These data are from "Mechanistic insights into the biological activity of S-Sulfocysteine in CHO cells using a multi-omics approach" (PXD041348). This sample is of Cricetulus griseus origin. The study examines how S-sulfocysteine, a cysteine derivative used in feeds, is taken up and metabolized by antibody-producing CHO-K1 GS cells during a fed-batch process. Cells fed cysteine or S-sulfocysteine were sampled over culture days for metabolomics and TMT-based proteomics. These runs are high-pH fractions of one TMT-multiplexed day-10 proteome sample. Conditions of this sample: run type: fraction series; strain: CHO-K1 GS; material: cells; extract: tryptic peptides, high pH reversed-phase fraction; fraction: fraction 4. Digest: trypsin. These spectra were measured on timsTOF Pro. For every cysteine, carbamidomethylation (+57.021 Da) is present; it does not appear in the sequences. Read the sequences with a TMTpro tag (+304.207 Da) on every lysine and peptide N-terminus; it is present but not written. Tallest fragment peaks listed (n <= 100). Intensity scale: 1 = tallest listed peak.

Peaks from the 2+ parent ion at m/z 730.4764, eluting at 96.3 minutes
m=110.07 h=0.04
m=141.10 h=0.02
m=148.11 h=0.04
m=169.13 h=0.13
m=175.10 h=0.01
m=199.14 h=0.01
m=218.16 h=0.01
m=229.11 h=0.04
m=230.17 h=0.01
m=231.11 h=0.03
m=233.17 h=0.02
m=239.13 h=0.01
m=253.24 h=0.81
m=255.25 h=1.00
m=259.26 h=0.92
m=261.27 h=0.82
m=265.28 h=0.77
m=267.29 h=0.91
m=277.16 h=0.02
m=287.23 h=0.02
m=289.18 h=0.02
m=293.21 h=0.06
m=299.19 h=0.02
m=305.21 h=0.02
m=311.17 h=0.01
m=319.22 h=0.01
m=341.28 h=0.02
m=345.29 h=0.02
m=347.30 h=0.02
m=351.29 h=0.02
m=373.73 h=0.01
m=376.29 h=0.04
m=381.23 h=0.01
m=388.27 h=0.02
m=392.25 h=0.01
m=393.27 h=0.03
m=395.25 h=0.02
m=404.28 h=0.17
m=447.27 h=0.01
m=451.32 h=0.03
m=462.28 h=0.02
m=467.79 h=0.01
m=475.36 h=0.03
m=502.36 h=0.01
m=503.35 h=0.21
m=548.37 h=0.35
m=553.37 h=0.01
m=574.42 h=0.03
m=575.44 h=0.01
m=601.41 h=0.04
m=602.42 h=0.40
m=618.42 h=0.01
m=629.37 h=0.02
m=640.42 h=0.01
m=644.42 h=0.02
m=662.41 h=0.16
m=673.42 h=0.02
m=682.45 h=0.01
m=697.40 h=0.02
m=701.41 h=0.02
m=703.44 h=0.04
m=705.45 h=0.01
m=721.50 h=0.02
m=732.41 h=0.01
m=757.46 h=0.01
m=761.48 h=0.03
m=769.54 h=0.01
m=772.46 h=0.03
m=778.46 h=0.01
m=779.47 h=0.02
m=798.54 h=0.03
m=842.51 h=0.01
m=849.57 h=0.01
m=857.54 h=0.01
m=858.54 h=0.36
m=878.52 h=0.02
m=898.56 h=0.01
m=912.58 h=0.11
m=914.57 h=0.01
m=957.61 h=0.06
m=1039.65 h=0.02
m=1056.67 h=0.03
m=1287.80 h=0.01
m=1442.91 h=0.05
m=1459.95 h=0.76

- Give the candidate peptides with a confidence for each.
  1) VVVPVNPK - 0.99

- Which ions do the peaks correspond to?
  PVN internal at 311.17; a1 at 376.29; b1 at 404.28; y1 at 451.32; a2 at 475.36; b2 at 503.35; y2 at 548.37; a3 at 574.42; b3 at 602.42; y3 at 662.41; y4 at 761.48; b5 at 798.54; y5 at 858.54; b6 at 912.58; y6 at 957.61; y7-17 at 1039.65; y7 at 1056.67; precursor at 1459.95